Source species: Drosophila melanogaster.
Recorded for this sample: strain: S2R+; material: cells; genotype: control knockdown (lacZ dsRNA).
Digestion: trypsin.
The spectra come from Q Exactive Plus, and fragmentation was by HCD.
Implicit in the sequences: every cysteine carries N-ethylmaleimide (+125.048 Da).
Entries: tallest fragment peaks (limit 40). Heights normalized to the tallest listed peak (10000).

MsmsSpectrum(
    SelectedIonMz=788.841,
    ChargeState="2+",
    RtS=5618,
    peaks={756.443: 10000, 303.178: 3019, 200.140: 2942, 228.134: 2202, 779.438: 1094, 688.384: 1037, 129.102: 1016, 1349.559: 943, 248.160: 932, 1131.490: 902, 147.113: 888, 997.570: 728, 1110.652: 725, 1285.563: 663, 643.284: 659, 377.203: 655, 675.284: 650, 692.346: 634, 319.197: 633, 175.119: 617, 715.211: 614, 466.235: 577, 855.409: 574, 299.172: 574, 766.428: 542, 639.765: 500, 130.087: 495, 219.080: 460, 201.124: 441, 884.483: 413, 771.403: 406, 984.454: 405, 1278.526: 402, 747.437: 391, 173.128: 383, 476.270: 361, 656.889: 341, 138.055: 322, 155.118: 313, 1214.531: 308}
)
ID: NIAM(ox)M(ox)EYSEVTEK
Estimated confidence: 0.90
Molecular formula: C65H105N15O26S2; Calculated monoisotopic mass: 1575.6797 Da; Matched intensity: 40%; Backbone bonds with an ion: 9 of 12; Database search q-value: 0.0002; Species: Drosophila melanogaster; Measured neutral mass: 1575.667 Da
Peak assignments:
mz,ion
200.140,a_2
228.134,b_2
129.102,y_1-H2O
1349.559,y_11
1131.490,y_9
147.113,y_1
1285.563,y_11-CH4SO
643.284,y_11-CH4SO 2+
377.203,y_3
675.284,y_11 2+
692.346,y_6
855.409,y_7
299.172,b_3
639.765,y_10 2+
130.087,y_1-NH3
984.454,y_8
1278.526,y_10
476.270,y_4
1214.531,y_10-CH4SO
Apparently also in the isolation window: VTPSRTEIIIM(ox)ATK [z=2] - b_2 201.124, y_2 248.160, y_3 319.197, y_4 466.235, b_7 771.403, b_8 884.483, b_9 997.570, b_10 1110.652